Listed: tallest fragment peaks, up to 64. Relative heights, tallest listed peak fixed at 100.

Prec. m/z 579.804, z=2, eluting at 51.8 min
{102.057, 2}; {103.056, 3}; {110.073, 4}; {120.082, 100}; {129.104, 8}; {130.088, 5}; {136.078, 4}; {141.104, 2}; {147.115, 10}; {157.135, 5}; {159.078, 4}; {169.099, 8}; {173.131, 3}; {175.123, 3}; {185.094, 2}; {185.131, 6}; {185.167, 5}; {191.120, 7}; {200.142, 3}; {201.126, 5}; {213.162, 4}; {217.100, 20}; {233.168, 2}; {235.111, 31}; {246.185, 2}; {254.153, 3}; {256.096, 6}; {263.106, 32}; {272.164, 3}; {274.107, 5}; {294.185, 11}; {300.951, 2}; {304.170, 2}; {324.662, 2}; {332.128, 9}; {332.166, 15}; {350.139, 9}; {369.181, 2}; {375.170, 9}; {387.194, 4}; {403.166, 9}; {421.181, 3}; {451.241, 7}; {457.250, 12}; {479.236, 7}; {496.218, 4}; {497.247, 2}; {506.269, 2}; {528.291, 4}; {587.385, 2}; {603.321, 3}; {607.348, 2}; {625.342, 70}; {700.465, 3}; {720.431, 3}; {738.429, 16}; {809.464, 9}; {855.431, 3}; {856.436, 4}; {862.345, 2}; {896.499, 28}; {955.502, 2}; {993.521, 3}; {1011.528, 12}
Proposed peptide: FDSALPAYFK
Chance of being right: 99%
Mods: none; Calculated mass: 1157.5757 Da; Matched intensity: 79%; Bond coverage: 9 of 9; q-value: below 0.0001; Neutral mass: 1157.593 Da
Fragment matches: immonium F 120.082 | y1-H2O 129.104 | y1-NH3 130.088 | immonium Y 136.078 | int PA-CO 141.104 | y1 147.115 | int AL-CO 157.135 | int SA 159.078 | int PA 169.099 | int AL 185.131 | a2 235.111 | int SAL-H2O 254.153 | int DSA-H2O 256.096 | b2 263.106 | int SAL 272.164 | int DSA 274.107 | y2 294.185 | b3-H2O 332.128 | int PAY 332.166 | b3 350.139 | int DSAL 387.194 | b4-H2O 403.166 | b4 421.181 | y3 457.250 | int PAYF 479.236 | y9++ 506.269 | y4 528.291 | y5 625.342 | y6 738.429 | y7 809.464 | y8 896.499 | y9-H2O 993.521 | y9 1011.528

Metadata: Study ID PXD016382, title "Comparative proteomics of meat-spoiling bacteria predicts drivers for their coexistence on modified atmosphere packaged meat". Experimental condition: material: bacterial cells; medium: meat simulation medium; time: exponential growth phase. enzyme=trypsin. Instrument and fragmentation method: Q Exactive HF-X, HCD.